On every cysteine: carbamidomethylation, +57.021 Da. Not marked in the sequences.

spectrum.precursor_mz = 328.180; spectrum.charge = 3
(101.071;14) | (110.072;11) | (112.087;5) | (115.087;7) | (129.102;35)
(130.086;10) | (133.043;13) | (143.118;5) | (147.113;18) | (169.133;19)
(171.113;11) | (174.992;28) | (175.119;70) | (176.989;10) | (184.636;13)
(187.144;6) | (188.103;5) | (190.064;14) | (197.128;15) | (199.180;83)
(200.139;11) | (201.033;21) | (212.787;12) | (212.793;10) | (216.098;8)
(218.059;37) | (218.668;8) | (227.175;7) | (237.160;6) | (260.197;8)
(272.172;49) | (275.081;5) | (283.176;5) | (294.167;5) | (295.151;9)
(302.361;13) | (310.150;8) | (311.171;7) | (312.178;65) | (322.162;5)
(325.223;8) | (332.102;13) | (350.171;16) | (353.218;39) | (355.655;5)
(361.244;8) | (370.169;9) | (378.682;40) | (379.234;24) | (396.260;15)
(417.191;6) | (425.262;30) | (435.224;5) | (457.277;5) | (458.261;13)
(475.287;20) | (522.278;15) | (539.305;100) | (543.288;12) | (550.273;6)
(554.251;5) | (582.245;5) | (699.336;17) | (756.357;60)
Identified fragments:
y1 +R	175.119
y2 +H	312.178
y3 +I	425.262
y4 +N	539.305
y5 +C	699.336
y5++	350.171
y6 +G	756.357
y6++	378.682
y7++ +I	435.224
b2 +LI	227.175
y2-H2O	294.167
y2-NH3	295.151
y4-NH3	522.278
y6-NH3++	370.169
a2	199.180
internal IG-CO	143.118
internal IG	171.113
internal GC-CO	190.064
internal GC	218.059
internal CN	275.081
internal GCN	332.102
imm(H)	110.072
imm(R-NH3)	112.087
imm(C(cam))	133.043
Candidates:
1) LIGCNIHR	almost certain, 99%
Modified residues: only the fixed ones
Formula: C41H71N15O11S
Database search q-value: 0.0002

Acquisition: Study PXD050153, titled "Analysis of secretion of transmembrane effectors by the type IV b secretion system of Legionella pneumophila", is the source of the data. Sample origin: Legionella pneumophila. Cleavage enzyme: trypsin. Mass spectrometer Q Exactive, fragmentation HCD.